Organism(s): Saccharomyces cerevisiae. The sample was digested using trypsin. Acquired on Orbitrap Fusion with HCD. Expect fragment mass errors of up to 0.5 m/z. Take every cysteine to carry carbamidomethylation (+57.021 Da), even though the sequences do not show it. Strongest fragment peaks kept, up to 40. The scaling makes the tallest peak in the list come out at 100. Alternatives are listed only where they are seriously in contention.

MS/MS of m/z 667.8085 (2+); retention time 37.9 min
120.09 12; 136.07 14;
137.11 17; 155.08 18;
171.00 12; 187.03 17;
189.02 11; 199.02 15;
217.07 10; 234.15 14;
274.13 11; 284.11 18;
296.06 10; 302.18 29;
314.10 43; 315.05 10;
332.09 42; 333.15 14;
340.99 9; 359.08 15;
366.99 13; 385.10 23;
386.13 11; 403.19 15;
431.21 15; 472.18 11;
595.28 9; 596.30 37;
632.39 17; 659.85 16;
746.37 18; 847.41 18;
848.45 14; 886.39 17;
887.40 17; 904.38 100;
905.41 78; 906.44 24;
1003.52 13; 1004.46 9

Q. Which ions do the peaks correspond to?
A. y1 = 155.08; y2 = 302.18; y4 = 472.18; y5 = 632.39; y6 = 746.37; y7 = 847.41; y8 = 904.38; y9 = 1003.52; b2 = 217.07; b3 = 332.09; b4 = 431.21; y1-H2O = 137.11; y2-H2O = 284.11; y8-H2O = 886.39; b2-H2O = 199.02; b3-H2O = 314.10; a2 = 189.02; a4 = 403.19; F immonium = 120.09; y9 isotope = 1004.46

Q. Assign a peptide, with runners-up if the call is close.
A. {"ESDVGTNCGLFK(+8.01)": "secure"}

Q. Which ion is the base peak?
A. That peak, m/z 904.38, is y8: the last 8 residues (GTNCGLFK), charge 1+.

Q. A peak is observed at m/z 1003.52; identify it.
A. Ion: y9. m/z: 1003.52. Corresponds to the last 9 residues (VGTNCGLFK), charge 1+.

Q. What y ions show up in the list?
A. y1, y2, y4, y5, y6, y7, y8 and y9.